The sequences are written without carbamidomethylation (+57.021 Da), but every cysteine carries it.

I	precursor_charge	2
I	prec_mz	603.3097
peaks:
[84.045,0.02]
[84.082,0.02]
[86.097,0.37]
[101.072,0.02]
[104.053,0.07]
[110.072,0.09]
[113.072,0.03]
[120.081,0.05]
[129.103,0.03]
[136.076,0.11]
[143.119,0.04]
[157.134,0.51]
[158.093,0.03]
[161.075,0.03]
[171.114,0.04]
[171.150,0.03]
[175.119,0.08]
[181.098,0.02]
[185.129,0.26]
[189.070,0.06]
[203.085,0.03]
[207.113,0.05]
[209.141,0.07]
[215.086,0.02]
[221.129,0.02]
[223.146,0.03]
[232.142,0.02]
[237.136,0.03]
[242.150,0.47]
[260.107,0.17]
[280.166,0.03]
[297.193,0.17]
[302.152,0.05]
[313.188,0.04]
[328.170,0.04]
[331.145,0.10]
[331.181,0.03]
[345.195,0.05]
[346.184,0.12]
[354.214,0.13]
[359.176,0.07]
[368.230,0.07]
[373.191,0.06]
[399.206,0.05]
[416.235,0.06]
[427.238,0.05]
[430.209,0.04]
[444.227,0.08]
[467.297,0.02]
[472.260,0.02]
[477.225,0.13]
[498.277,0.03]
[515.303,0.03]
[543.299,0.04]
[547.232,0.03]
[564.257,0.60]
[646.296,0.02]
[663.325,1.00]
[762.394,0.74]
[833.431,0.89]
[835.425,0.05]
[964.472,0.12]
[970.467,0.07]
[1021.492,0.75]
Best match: ALGMAVVSMGGGR (confidence 0.99)
Molecular formula: C49H88N16O15S2 | Error: -0.7 ppm | Residues the ladder does not order: A1-L2
Assignments: 175.12 -> y1; 232.14 -> y2; 346.18 -> y4; 477.23 -> y5; 564.26 -> y6; 663.33 -> y7; 762.39 -> y8; 833.43 -> y9; 964.47 -> y10; 1021.49 -> y11; 185.13 -> b2; 242.15 -> b3; 373.19 -> b4; 444.23 -> b5; 543.30 -> b6; 158.09 -> y1-NH3; 547.23 -> y6-NH3; 646.30 -> y7-NH3; 157.13 -> a2; 345.20 -> a4; 416.24 -> a5; 515.30 -> a6; 143.12 -> internal LG-CO; 161.08 -> internal GM-CO; 171.11 -> internal LG; 189.07 -> internal GM; 203.09 -> internal MA; 260.11 -> internal GMA; 302.15 -> internal LGM; 359.18 -> internal GMAV; 86.10 -> imm L/I; 104.05 -> imm M

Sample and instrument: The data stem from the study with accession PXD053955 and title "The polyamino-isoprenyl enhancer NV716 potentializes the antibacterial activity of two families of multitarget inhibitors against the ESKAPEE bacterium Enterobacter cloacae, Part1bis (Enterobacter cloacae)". In terms of species, the sample is from Enterobacter cloacae. Recorded for this sample: strain: ATCC 23355; material: cell lysate; extract: streptavidin enrichment of click-labelled proteins. Protein digestion was performed with trypsin. Instrument of acquisition: Q Exactive Plus. Charge deconvolution was applied to those fragments whose charge was readable.